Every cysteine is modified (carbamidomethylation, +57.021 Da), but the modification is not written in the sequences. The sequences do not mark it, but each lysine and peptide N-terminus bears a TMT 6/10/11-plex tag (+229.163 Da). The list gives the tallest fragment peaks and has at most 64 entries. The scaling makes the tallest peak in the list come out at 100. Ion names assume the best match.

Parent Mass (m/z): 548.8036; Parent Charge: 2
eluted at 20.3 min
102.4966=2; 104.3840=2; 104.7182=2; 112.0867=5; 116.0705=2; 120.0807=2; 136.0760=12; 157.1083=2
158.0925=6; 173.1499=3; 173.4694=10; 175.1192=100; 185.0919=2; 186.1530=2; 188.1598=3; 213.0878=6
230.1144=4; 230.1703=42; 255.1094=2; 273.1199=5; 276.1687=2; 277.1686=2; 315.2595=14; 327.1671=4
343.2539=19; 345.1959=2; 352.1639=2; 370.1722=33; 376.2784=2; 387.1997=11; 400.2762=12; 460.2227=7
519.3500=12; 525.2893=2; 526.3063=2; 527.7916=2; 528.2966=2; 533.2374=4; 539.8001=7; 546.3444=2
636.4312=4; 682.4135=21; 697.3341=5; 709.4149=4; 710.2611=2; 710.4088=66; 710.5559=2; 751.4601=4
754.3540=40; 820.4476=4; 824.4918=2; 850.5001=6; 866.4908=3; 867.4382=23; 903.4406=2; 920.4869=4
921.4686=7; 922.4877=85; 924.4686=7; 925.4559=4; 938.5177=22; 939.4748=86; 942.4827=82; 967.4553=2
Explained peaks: imm(R-NH3) at 112.0867, imm(F) at 120.0807, imm(Y) at 136.0760, y1-H2O at 157.1083, y1-NH3 at 158.0925, y1 at 175.1192, PD-CO internal at 185.0919, PD internal at 213.0878, intact tag at 230.1703, y2-NH3 at 273.1199, a1 at 315.2595, b1 at 343.2539, y3-NH3 at 370.1722, y3 at 387.1997, b2 at 400.2762, a3 at 519.3500, y4-NH3 at 533.2374, prec-H2O++ at 539.8001, a4 at 682.4135, y5 at 697.3341, b4 at 710.4088, y6 at 754.3540, b6 at 922.4877
Suggested sequence: LGFYPDR
Assignment confidence: possible, 60%
Other candidates: other, possible, 40%
Measured neutral mass: 1095.593 Da

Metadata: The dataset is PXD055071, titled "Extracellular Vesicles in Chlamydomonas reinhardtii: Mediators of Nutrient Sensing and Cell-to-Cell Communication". Organism of origin: Chlamydomonas reinhardtii. Recorded for this sample: material: extracellular vesicles from culture medium. Protease for the digest: trypsin. Instrument: Orbitrap Fusion; fragmentation: HCD.